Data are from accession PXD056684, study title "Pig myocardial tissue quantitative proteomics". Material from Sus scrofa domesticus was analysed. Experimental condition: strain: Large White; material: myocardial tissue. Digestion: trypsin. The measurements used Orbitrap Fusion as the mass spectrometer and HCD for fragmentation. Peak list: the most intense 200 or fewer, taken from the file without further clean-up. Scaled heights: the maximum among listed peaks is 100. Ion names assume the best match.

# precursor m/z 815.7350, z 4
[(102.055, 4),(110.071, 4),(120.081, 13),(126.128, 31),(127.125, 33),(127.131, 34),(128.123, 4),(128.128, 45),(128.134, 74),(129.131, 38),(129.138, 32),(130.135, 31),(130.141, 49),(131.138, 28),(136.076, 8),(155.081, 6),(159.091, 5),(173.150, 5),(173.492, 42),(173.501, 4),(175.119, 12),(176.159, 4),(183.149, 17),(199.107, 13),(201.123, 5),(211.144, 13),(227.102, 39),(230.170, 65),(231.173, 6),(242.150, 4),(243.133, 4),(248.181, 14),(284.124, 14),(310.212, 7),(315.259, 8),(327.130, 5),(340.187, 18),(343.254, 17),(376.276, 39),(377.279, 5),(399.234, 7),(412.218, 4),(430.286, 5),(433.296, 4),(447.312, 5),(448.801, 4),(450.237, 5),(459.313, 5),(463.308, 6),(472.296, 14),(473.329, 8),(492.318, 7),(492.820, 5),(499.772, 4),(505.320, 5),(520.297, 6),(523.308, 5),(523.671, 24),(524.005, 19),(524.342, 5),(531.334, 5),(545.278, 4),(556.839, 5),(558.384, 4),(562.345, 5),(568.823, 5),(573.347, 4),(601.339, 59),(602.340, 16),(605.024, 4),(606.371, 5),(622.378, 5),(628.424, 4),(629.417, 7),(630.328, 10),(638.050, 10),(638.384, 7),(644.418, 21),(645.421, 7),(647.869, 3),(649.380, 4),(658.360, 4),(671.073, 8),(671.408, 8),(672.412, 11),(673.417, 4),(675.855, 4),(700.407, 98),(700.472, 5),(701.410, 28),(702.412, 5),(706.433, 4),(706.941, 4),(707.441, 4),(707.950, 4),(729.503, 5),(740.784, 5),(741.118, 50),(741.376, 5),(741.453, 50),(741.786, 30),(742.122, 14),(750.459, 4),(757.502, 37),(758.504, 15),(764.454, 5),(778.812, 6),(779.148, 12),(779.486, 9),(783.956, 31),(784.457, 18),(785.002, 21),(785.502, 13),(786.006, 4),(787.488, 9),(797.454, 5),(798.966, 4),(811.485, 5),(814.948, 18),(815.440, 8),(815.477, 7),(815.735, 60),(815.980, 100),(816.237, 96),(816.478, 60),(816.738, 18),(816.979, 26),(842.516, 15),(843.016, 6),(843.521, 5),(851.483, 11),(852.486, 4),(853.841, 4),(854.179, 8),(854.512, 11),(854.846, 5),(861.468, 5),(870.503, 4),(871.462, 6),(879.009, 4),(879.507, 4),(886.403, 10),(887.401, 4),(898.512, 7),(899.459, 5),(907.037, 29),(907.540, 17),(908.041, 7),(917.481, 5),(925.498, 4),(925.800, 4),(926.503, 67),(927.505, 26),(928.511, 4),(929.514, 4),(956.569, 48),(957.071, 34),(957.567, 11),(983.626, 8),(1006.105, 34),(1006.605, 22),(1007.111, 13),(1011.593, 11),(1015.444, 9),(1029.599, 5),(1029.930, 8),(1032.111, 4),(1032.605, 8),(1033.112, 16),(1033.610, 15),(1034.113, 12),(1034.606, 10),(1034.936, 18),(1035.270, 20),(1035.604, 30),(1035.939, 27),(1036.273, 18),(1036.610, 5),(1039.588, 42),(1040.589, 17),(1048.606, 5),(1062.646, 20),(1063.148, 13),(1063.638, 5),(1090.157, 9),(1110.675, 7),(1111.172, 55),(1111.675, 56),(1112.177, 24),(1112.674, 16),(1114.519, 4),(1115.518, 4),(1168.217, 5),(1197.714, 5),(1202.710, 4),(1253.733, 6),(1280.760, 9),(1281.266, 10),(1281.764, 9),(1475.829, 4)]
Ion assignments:
m/z 376.276: y1 +K[+229.1629]
m/z 448.801: y3++ +YK[+229.1629]
m/z 983.626: y4 +S
m/z 492.318: y4++
m/z 556.839: y5++ +E
m/z 606.371: y6++ +V
m/z 785.002: y7++ +K[+229.1629]
m/z 523.671: y7+++
m/z 842.516: y8++ +D
m/z 907.037: y9++ +E
m/z 605.024: y9+++
m/z 956.569: y10++ +V
m/z 638.050: y10+++
m/z 1006.105: y11++ +V
m/z 671.073: y11+++
m/z 1062.646: y12++ +L
m/z 1111.172: y13++ +P
m/z 741.118: y13+++
m/z 778.812: y14+++ +L
m/z 1280.760: y16++ +PE
m/z 854.179: y16+++
m/z 343.254: b1 +[+229.1629]-I
m/z 472.296: b2 +E
m/z 601.339: b3 +E
m/z 700.407: b4 +V
m/z 797.454: b5 +P
m/z 926.503: b6 +E
m/z 1039.588: b7 +L
m/z 315.259: a1
m/z 573.347: a3
m/z 672.412: a4
m/z 898.512: a6
m/z 1011.593: a7
m/z 811.485: prec-NH3++++
m/z 815.735: prec++++
m/z 183.149: internal-LP-CO
m/z 199.107: internal-PE-CO
m/z 211.144: internal-LP
m/z 227.102: internal-PE
m/z 243.133: internal-EL
m/z 310.212: internal-PLV
m/z 340.187: internal-PEL
m/z 102.055: E immonium
m/z 136.076: Y immonium
m/z 230.170: whole tag
m/z 126.128: tag reporter
m/z 127.125: tag reporter
m/z 127.131: tag reporter
m/z 128.123: tag reporter
m/z 128.128: tag reporter
m/z 128.134: tag reporter
m/z 129.131: tag reporter
m/z 129.138: tag reporter
m/z 130.135: tag reporter
m/z 130.141: tag reporter
m/z 131.138: tag reporter
m/z 231.173: whole tag isotope
m/z 377.279: y1 isotope
m/z 492.820: y4++ isotope
m/z 524.005: y7+++ isotope
m/z 524.342: y7+++ 2nd isotope
m/z 602.340: b3 isotope
m/z 638.384: y10+++ isotope
m/z 671.408: y11+++ isotope
m/z 673.417: a4 isotope
m/z 701.410: b4 isotope
m/z 702.412: b4 2nd isotope
m/z 741.453: y13+++ isotope
m/z 741.786: y13+++ 2nd isotope
m/z 742.122: y13+++ 3rd isotope
m/z 779.148: y14+++ isotope
m/z 779.486: y14+++ 2nd isotope
m/z 785.502: y7++ isotope
m/z 786.006: y7++ 2nd isotope
m/z 815.980: prec++++ isotope
m/z 816.237: prec++++ 2nd isotope
m/z 843.016: y8++ isotope
m/z 843.521: y8++ 2nd isotope
m/z 854.512: y16+++ isotope
m/z 854.846: y16+++ 2nd isotope
m/z 907.540: y9++ isotope
m/z 908.041: y9++ 2nd isotope
m/z 927.505: b6 isotope
m/z 928.511: b6 2nd isotope
m/z 929.514: b6 3rd isotope
m/z 957.071: y10++ isotope
m/z 957.567: y10++ 2nd isotope
m/z 1006.605: y11++ isotope
m/z 1007.111: y11++ 2nd isotope
m/z 1040.589: b7 isotope
m/z 1063.148: y12++ isotope
m/z 1111.675: y13++ isotope
m/z 1112.177: y13++ 2nd isotope
m/z 1112.674: y13++ 3rd isotope
m/z 1281.266: y16++ isotope
m/z 1281.764: y16++ 2nd isotope
First choice: [+229.1629]-IEEVPELPLVVEDK[+229.1629]VESYK[+229.1629]K[+229.1629]
How sure: very high
Modified residues: a TMT 6/10/11-plex tag on the N-terminus, a TMT 6/10/11-plex tag on K14, a TMT 6/10/11-plex tag on K19 and a TMT 6/10/11-plex tag on K20
Error: -0.9 ppm
Matched intensity: 70%
Backbone bonds with an ion: 18 of 19
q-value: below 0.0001
Protein match: Large ribosomal subunit protein uL4 (RPL4, A0A0B8RT95)
Position in protein: 144-163
Neutral mass: 3258.911 Da
Order not fixed by the main ion series: Y18-K19
Likely also present: [+229.1629]-TVTLIPGDGIGPEISAAVM[+15.9949]K[+229.1629], charge 3, m/z 815.13; its peaks: b2 430.286, y2 523.308, b3 531.334, y3 622.378, b4 644.418, b5 757.502, y5 764.454, y6 851.483, b11 1253.733